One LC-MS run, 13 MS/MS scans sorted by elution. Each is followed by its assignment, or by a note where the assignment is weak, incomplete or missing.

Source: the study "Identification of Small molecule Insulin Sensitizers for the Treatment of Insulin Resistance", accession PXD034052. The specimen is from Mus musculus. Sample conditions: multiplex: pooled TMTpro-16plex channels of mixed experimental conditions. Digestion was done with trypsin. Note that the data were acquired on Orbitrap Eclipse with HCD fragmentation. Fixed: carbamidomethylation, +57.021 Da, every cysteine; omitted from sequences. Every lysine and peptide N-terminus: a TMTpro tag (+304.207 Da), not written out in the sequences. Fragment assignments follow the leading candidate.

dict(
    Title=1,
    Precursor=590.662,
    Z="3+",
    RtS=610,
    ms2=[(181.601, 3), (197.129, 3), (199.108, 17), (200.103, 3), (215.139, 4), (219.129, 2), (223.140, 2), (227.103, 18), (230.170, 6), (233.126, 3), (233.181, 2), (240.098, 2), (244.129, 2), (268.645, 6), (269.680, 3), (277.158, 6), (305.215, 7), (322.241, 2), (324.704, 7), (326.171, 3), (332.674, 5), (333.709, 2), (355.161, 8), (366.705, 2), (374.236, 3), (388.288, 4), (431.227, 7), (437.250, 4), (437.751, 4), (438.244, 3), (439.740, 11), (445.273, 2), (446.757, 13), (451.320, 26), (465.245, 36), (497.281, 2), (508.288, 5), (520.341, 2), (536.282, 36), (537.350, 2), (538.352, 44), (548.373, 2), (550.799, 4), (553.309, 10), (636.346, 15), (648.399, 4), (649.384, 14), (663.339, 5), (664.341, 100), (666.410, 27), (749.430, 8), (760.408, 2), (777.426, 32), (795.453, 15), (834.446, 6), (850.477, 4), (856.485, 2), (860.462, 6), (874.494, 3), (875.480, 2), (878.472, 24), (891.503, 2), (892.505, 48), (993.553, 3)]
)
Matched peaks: 451.320 (y1+ +K) | 538.352 (y2+ +S) | 269.680 (y2++) | 666.410 (y3+ +Q) | 333.709 (y3++) | 795.453 (y4+ +E) | 892.505 (y5+ +P) | 446.757 (y5++) | 993.553 (y6+ +T) | 497.281 (y6++) | 465.245 (b1+ +C) | 536.282 (b2+ +A) | 664.341 (b3+ +Q) | 777.426 (b4+ +I) | 878.472 (b5+ +T) | 520.341 (y2-H2O+) | 648.399 (y3-H2O+) | 649.384 (y3-NH3+) | 324.704 (y3-H2O++) | 874.494 (y5-H2O+) | 875.480 (y5-NH3+) | 437.751 (y5-H2O++) | 438.244 (y5-NH3++) | 860.462 (b5-H2O+) | 437.250 (a1+) | 508.288 (a2+) | 636.346 (a3+) | 749.430 (a4+) | 850.477 (a5+) | 197.129 (internal-IT-H2O) | 199.108 (internal-TP) | 200.103 (internal-AQ) | 215.139 (internal-IT) | 227.103 (internal-PE) | 355.161 (internal-PEQ) | 305.215 (cleaved tag)
Shortlist:
1) CAQITPEQSK: 99%
Cleavages seen: 9 of 9

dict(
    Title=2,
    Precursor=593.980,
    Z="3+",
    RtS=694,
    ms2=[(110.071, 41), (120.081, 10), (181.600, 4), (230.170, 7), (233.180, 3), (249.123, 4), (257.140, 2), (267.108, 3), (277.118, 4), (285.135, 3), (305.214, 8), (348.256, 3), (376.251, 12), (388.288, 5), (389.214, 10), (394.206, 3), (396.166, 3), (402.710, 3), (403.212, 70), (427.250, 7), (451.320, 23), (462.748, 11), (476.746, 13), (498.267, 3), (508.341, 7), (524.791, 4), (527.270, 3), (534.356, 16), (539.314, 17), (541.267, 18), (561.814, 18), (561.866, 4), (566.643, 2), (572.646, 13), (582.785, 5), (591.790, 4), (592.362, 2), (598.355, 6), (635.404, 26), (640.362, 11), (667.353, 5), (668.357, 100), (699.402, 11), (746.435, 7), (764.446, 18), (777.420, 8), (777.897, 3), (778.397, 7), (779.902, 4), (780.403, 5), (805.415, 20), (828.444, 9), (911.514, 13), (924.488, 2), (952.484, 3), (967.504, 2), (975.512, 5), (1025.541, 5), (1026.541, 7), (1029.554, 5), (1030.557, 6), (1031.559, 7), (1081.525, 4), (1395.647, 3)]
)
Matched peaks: 451.320 (y1+ +K) | 598.355 (y2+ +M[Oxidation]) | 699.402 (y3+ +T) | 828.444 (y4+ +E) | 975.512 (y5+ +F) | 376.251 (b1+ +A) | 539.314 (b2+ +Y) | 668.357 (b3+ +E) | 805.415 (b4+ +H) | 403.212 (b4++) | 952.484 (b5+ +F) | 476.746 (b5++) | 1081.525 (b6+ +E) | 541.267 (b6++) | 591.790 (b7++ +T) | 534.356 (y2-CH4SO+) | 635.404 (y3-CH4SO+) | 764.446 (y4-CH4SO+) | 911.514 (y5-CH4SO+) | 394.206 (b4-H2O++) | 582.785 (b7-H2O++) | 348.256 (a1+) | 640.362 (a3+) | 777.420 (a4+) | 924.488 (a5+) | 572.646 (precursor-CH4SO+++) | 249.123 (internal-FE-CO) | 257.140 (internal-HF-CO) | 267.108 (internal-EH) | 277.118 (internal-FE) | 285.135 (internal-HF) | 110.071 (imm(H)) | 120.081 (imm(F)) | 305.214 (cleaved tag)
Shortlist:
1) AYEHFETM[Oxidation]K: 99%
Cleavages seen: 8 of 8; From protein: Vinculin (Vcl, Q64727)

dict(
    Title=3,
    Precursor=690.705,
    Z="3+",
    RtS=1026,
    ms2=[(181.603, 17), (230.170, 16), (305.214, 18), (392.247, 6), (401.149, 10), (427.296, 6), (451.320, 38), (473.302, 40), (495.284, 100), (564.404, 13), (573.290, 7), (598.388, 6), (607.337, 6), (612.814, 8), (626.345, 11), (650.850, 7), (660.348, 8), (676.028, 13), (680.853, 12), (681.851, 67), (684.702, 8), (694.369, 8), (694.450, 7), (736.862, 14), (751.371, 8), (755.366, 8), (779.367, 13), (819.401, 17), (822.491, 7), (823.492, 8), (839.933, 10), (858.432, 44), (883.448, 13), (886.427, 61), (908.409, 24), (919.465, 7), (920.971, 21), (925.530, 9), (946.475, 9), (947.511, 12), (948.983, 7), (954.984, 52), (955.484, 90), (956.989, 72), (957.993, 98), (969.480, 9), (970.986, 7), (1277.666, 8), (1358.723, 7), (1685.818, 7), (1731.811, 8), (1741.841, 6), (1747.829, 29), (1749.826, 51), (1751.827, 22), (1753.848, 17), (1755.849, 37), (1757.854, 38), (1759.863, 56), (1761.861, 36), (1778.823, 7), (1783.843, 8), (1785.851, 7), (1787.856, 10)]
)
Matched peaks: 451.320 (y1+ +K) | 598.388 (y2+ +F) | 947.511 (y5+ +PTE[Cation:Na]) | 1277.666 (y8+ +TTQ) | 839.933 (y13++) | 392.247 (b1+ +S) | 607.337 (b4+ +SGA) | 694.369 (b5+ +S) | 1358.723 (y9-H2O+) | 684.702 (precursor-H2O+++) | 305.214 (cleaved tag)
Shortlist:
1) SSGASVTTQPTEFK with a sodium ion in place of a proton (+21.982 Da); the site is not settled: 40%

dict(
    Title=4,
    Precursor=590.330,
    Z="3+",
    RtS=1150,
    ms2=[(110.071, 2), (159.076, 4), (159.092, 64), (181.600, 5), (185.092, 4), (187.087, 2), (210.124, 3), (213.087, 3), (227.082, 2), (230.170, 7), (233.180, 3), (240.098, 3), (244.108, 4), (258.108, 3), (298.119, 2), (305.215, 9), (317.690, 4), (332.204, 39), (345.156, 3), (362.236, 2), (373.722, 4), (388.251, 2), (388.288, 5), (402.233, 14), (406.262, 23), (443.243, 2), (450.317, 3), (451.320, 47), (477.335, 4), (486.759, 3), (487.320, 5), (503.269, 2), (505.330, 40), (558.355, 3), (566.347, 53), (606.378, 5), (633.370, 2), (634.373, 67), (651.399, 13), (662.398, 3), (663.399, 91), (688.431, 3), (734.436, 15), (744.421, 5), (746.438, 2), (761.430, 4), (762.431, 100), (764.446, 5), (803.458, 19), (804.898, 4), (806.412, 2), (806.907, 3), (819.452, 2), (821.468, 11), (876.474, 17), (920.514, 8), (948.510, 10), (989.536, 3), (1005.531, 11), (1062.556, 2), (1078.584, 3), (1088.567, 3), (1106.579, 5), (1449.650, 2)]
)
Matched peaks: 451.320 (y1+ +K) | 566.347 (y2+ +D) | 663.399 (y3+ +P) | 332.204 (y3++) | 764.446 (y4+ +T) | 821.468 (y5+ +G) | 406.262 (b1+ +T) | 505.330 (b2+ +V) | 634.373 (b3+ +E) | 762.431 (b4+ +Q) | 948.510 (b5+ +W) | 1005.531 (b6+ +G) | 1106.579 (b7+ +T) | 746.438 (y4-H2O+) | 373.722 (y4-H2O++) | 803.458 (y5-H2O+) | 402.233 (y5-H2O++) | 989.536 (y6-H2O+) | 487.320 (b2-H2O+) | 744.421 (b4-H2O+) | 1088.567 (b7-H2O+) | 477.335 (a2+) | 606.378 (a3+) | 734.436 (a4+) | 920.514 (a5+) | 1078.584 (a7+) | 159.076 (internal-GT) | 185.092 (internal-PD-CO) | 213.087 (internal-PD) | 240.098 (internal-EQ-H2O) | 244.108 (internal-WG) | 258.108 (internal-EQ) | 345.156 (internal-WGT) | 159.092 (imm(W)) | 305.215 (cleaved tag)
Shortlist:
1) TVEQWGTPDK: 99%
Cleavages seen: 9 of 9; From protein: E3 ubiquitin-protein ligase NEDD4 (Nedd4, P46935)

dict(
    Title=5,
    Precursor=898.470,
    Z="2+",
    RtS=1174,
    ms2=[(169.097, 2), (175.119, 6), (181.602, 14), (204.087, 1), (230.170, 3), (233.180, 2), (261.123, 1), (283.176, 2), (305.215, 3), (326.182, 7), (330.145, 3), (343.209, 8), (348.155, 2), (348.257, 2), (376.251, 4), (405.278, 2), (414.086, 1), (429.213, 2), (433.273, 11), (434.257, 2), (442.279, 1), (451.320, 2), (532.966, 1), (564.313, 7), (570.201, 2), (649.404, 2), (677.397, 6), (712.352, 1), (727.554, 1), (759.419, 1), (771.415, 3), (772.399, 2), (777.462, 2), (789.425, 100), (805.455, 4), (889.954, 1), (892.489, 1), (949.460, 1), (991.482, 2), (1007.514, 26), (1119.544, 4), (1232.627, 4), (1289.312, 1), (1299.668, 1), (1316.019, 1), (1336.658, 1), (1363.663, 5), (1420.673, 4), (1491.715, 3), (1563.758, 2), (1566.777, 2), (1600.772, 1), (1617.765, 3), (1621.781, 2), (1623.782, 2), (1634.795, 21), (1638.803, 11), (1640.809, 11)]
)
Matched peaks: 175.119 (y1+ +R) | 343.209 (y3+ +PA) | 442.279 (y4+ +V) | 789.425 (y7+ +PYS) | 991.482 (y9+ +SD) | 1119.544 (y10+ +Q) | 1232.627 (y11+ +L) | 1363.663 (y12+ +M) | 433.273 (b1+ +Q) | 564.313 (b2+ +M) | 677.397 (b3+ +L) | 805.455 (b4+ +Q) | 892.489 (b5+ +S) | 1007.514 (b6+ +D) | 326.182 (y3-NH3+) | 771.415 (y7-H2O+) | 772.399 (y7-NH3+) | 1336.658 (b9-H2O+) | 405.278 (a1+) | 649.404 (a3+) | 777.462 (a4+) | 889.954 (precursor-NH3++) | 169.097 (internal-PA) | 261.123 (internal-PY) | 330.145 (internal-PYS-H2O) | 348.155 (internal-PYS) | 305.215 (cleaved tag)
Shortlist:
1) QMLQSDPYSVPAR: 99%
Cleavages seen: 9 of 12; From protein: Vinculin (Vcl, Q64727)

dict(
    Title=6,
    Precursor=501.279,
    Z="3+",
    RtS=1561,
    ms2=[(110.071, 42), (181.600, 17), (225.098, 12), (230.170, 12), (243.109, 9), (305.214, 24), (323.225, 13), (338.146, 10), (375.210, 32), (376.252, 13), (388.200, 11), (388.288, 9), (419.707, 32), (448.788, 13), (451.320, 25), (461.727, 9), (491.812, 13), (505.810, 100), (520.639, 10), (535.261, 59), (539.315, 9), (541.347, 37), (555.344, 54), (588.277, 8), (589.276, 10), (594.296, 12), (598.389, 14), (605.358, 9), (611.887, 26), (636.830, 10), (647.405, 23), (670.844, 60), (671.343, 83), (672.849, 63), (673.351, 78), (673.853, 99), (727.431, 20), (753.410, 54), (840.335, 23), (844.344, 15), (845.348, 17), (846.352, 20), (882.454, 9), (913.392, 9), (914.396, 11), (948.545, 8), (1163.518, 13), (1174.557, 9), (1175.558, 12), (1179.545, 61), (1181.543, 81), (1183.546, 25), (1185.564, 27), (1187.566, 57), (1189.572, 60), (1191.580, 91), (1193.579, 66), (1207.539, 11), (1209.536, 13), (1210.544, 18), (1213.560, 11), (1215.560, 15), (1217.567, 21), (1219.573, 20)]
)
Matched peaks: 451.320 (y1+ +K) | 598.389 (y2+ +F) | 375.210 (y3++ +E[Cation:Na]) | 376.252 (b1+ +A) | 539.315 (b2+ +Y) | 753.410 (b4+ +VD) | 305.214 (cleaved tag)
Shortlist:
1) AYVDEFK plus a sodium ion in place of a proton (+21.982 Da), site not determined: 40%

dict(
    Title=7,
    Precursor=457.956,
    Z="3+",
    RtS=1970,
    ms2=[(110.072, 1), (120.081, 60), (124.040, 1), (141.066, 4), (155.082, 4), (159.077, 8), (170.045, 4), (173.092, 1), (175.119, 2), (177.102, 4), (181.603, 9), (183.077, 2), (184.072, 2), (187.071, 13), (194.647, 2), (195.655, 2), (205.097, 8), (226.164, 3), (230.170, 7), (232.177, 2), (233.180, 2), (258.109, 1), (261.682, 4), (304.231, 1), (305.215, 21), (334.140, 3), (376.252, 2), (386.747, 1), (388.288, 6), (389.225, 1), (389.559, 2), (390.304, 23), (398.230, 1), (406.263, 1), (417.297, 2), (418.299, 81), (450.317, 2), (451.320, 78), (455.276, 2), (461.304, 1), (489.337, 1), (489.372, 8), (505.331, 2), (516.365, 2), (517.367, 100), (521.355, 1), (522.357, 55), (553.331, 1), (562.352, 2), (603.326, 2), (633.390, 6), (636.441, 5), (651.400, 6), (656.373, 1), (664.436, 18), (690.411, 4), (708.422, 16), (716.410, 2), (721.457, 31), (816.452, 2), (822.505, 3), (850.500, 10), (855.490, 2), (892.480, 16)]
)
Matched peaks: 451.320 (y1+ +K) | 226.164 (y1++) | 522.357 (y2+ +A) | 261.682 (y2++) | 651.400 (y3+ +E) | 708.422 (y4+ +G) | 855.490 (y5+ +F) | 418.299 (b1+ +I) | 517.367 (b2+ +V) | 664.436 (b3+ +F) | 721.457 (b4+ +G) | 850.500 (b5+ +E) | 505.331 (y2-NH3+) | 633.390 (y3-H2O+) | 690.411 (y4-H2O+) | 390.304 (a1+) | 489.372 (a2+) | 636.441 (a3+) | 822.505 (a5+) | 159.077 (internal-GE-CO) | 177.102 (internal-FG-CO) | 187.071 (internal-GE) | 205.097 (internal-FG) | 258.109 (internal-GEA) | 334.140 (internal-FGE) | 120.081 (imm(F)) | 305.215 (cleaved tag)
Shortlist:
1) IVFGEAK: 99%
Cleavages seen: 6 of 6; From protein: Nascent polypeptide-associated complex subunit alpha (Naca, Q60817)

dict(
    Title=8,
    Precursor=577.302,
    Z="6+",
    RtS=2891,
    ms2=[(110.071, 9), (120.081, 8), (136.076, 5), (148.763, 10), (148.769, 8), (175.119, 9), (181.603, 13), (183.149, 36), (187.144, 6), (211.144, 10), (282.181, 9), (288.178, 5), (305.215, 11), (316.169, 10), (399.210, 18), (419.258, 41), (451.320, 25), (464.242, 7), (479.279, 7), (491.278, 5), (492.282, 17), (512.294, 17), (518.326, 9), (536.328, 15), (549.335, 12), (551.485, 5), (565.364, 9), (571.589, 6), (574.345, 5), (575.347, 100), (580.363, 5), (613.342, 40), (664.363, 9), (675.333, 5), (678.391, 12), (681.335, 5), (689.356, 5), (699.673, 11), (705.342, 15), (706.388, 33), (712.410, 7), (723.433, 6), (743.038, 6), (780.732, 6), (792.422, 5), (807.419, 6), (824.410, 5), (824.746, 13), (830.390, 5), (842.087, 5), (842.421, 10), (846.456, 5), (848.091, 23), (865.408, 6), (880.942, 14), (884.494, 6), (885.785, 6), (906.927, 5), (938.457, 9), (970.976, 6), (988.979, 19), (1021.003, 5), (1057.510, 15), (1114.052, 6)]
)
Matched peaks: 175.119 (y1+ +R) | 399.210 (y3+ +SH) | 512.294 (y4+ +I) | 613.342 (y5+ +T) | 712.410 (y6+ +V) | 884.494 (y8+ +AT) | 880.942 (y17++) | 938.457 (y18++ +D) | 988.979 (y19++ +T) | 1057.510 (y20++ +H) | 705.342 (y20+++) | 1114.052 (y21++ +L) | 743.038 (y21+++) | 780.732 (y22+++ +L) | 824.410 (y23+++ +M) | 848.091 (y24+++ +A) | 885.785 (y25+++ +I) | 419.258 (b1+ +N) | 518.326 (b2+ +V) | 575.347 (b3+ +G) | 706.388 (b4+ +M) | 689.356 (b4-NH3+) | 678.391 (a4+) | 183.149 (internal-PI-CO) | 211.144 (internal-PI) | 282.181 (internal-PIA) | 316.169 (internal-IAM) | 110.071 (imm(H)) | 305.215 (cleaved tag) | 824.746 (y23+++ isotope)
Shortlist:
1) NVGMPIAMLLHTDGAHERPGGDATVTISHR at M+1: 99%
Cleavages seen: 19 of 29; From protein: Bifunctional methylenetetrahydrofolate dehydrogenase/cyclohydrolase, mitochondrial (Mthfd2, P18155)

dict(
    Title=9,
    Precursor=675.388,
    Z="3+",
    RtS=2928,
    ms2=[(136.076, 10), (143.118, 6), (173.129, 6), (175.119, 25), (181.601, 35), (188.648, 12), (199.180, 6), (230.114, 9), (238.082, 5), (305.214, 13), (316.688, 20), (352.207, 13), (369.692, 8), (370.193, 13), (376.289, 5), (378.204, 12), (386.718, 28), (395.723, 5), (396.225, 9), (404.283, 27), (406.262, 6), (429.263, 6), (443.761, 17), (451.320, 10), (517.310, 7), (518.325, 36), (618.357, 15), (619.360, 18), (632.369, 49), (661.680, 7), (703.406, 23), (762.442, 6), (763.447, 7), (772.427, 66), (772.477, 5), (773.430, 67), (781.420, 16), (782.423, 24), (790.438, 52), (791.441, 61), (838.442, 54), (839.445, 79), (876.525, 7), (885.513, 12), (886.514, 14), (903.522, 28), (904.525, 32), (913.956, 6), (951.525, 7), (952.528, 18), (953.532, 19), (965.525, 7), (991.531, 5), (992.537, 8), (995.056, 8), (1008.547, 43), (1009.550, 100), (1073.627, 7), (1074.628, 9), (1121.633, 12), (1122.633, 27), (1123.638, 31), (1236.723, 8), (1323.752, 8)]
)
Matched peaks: 175.119 (y1+ +R) | 517.310 (y4+ +QTL) | 618.357 (y5+ +T) | 781.420 (y6+ +Y) | 838.442 (y7+ +G) | 951.525 (y8+ +L) | 1008.547 (y9+ +G) | 1121.633 (y10+ +I) | 404.283 (b1+ +V) | 518.325 (b2+ +N) | 632.369 (b3+ +N) | 703.406 (b4+ +A) | 790.438 (b5+ +S) | 903.522 (b6+ +L) | 1073.627 (b8+ +IG) | 772.427 (b5-H2O+) | 885.513 (b6-H2O+) | 376.289 (a1+) | 762.442 (a5+) | 136.076 (imm(Y)) | 305.214 (cleaved tag) | 904.525 (b6+ isotope) | 1074.628 (b8+ isotope)
Shortlist:
1) VNNASLIGLGYTQTLR: 99%
Cleavages seen: 13 of 15; From protein: Non-selective voltage-gated ion channel VDAC3 (Vdac3, Q60931)

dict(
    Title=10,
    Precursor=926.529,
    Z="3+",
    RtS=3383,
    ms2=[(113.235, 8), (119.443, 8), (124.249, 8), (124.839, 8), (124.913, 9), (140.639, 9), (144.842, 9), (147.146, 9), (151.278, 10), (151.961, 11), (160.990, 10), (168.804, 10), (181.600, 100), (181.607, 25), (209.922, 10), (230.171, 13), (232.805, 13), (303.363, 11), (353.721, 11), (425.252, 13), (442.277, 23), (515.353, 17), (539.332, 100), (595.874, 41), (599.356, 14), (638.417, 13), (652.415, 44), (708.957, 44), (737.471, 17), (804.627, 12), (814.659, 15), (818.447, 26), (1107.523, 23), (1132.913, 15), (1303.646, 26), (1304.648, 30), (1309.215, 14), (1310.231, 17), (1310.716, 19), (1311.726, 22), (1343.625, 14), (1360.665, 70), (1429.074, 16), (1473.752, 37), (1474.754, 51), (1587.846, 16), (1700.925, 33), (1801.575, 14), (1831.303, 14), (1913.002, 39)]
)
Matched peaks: 442.277 (y4+) | 818.447 (y8+) | 1107.523 (y10+ +CE) | 1303.646 (y12+ +PV) | 1360.665 (y13+ +G) | 1473.752 (y14+ +L) | 539.332 (b5++) | 595.874 (b6++ +L) | 652.415 (b7++ +I) | 708.957 (b8++ +L) | 737.471 (b9++ +G) | 425.252 (y4-NH3+) | 1304.648 (y12+ isotope) | 1474.754 (y14+ isotope)
Shortlist:
1) GAKPDLILGPVCEYAAAPVAR at M+1: 90%
Cleavages seen: 8 of 20; From protein: Atrial natriuretic peptide receptor 3 (Npr3, P70180)

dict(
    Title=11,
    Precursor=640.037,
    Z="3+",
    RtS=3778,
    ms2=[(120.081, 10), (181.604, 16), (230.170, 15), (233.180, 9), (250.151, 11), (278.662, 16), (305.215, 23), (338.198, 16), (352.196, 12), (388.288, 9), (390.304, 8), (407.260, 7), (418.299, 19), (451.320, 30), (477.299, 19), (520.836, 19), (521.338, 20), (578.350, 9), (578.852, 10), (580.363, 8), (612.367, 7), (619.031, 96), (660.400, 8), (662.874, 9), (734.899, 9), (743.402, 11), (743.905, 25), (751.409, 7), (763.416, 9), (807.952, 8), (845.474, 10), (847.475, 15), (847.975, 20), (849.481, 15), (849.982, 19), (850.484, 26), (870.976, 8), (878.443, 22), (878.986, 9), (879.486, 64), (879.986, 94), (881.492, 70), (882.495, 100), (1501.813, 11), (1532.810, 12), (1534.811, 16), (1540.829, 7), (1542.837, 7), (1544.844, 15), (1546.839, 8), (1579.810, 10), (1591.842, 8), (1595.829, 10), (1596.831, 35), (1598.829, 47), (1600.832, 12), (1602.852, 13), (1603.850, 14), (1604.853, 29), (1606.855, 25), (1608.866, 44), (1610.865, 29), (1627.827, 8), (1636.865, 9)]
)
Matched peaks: nothing assigned
Shortlist: no confident match

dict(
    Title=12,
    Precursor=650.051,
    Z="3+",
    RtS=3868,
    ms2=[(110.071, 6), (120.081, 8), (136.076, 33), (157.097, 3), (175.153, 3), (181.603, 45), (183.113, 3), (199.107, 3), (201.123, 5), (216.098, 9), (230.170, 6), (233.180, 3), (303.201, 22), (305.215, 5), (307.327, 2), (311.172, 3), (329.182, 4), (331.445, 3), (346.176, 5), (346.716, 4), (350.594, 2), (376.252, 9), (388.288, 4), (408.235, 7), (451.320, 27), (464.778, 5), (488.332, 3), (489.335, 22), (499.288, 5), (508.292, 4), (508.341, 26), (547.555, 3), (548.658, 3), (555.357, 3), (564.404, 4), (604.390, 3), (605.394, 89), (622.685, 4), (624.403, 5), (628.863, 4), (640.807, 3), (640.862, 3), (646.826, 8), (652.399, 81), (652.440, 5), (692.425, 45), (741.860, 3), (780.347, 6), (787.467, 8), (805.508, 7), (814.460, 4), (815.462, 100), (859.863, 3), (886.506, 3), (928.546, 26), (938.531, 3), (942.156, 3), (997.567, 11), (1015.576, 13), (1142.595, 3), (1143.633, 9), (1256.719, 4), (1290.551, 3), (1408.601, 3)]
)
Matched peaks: 451.320 (y1+ +K) | 508.341 (y2+ +G) | 605.394 (y3+ +P) | 303.201 (y3++) | 692.425 (y4+ +S) | 346.716 (y4++) | 805.508 (y5+ +L) | 376.252 (b1+ +A) | 489.335 (b2+ +L) | 652.399 (b3+ +Y) | 815.462 (b4+ +Y) | 928.546 (b5+ +L) | 1015.576 (b6+ +S) | 1143.633 (b7+ +Q) | 1256.719 (b8+ +L) | 997.567 (b6-H2O+) | 624.403 (a3+) | 787.467 (a4+) | 183.113 (internal-LS-H2O) | 201.123 (internal-LS) | 216.098 (internal-SQ) | 311.172 (internal-LSQ-H2O) | 329.182 (internal-LSQ) | 136.076 (imm(Y)) | 305.215 (cleaved tag)
Shortlist:
1) ALYYLSQLSPGK: 99%
Cleavages seen: 11 of 11; From protein: Quinone oxidoreductase-like protein 1 (Cryzl1, Q921W4)

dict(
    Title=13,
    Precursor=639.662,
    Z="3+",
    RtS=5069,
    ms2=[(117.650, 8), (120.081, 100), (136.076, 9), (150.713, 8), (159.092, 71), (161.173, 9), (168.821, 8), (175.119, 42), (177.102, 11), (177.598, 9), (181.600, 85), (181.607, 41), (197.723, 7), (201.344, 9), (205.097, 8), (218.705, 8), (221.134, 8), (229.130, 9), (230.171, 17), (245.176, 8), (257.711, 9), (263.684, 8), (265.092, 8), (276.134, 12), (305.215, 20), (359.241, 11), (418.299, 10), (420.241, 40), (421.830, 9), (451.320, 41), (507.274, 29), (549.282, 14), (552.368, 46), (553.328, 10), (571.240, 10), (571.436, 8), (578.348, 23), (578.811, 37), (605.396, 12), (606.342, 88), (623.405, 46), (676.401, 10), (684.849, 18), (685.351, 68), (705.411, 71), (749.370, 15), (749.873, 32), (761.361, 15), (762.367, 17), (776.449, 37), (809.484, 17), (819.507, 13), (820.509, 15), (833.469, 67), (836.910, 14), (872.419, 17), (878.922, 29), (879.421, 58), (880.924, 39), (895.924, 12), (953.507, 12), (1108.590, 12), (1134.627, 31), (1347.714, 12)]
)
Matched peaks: 175.119 (y1+ +R) | 359.241 (y3+ +LA) | 819.507 (y7+) | 578.811 (y9++ +WE[Cation:Na]) | 684.849 (y11++ +PD) | 749.370 (y12++ +E) | 420.241 (b1+ +D) | 549.282 (b2+ +E) | 761.361 (b4+ +PD) | 229.130 (y2-NH3+) | 953.507 (y8-NH3+) | 120.081 (imm(F)) | 159.092 (imm(W)) | 305.215 (cleaved tag)
Shortlist:
1) DEPDWESLIFLAR plus a sodium ion in place of a proton (+21.982 Da), site not determined: 90%
From protein: GMP synthase [glutamine-hydrolyzing] (Gmps, Q3THK7)